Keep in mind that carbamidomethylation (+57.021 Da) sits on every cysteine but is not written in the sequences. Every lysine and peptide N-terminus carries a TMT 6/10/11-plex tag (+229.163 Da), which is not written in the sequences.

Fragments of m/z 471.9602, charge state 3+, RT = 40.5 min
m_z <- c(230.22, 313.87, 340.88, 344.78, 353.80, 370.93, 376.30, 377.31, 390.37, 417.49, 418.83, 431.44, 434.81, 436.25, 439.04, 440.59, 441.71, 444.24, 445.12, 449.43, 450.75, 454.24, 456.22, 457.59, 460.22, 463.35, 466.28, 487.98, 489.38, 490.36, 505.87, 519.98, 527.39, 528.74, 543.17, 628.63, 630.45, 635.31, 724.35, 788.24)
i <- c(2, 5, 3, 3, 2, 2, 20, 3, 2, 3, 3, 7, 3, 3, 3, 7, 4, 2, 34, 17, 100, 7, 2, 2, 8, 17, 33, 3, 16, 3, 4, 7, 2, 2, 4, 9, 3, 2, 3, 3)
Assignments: 376.30 is y1 +K, 489.38 is y2 +L, 444.24 is y5²⁺ +M[+15.9949]NH, 456.22 is b2 +IL, 527.39 is b3 +A, 463.35 is b6²⁺ +M[+15.9949]NH, 519.98 is b7²⁺ +L, 466.28 is prec-H2O³⁺, 377.31 is y1 iso1, 490.36 is y2 iso1
Top candidate: ILAM[+15.9949]NHLK
Chance of being right: 99%
Modified residues: oxidation on M4; From protein: HEAT repeat-containing protein 1 (HEATR1, Q9H583)

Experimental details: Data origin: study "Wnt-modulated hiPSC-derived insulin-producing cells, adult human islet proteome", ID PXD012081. Material from Homo sapiens was analysed. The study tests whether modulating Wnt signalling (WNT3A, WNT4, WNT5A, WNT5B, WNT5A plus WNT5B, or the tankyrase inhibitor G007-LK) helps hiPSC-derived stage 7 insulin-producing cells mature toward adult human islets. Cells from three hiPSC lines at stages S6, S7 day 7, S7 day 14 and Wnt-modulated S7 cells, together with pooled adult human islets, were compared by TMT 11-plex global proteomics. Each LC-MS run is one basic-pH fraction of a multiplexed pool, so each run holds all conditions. Proteins were cut into peptides with trypsin. Fragmentation: CID; instrument: Orbitrap Fusion. The fragment scans are low resolution (about ±0.5 m/z).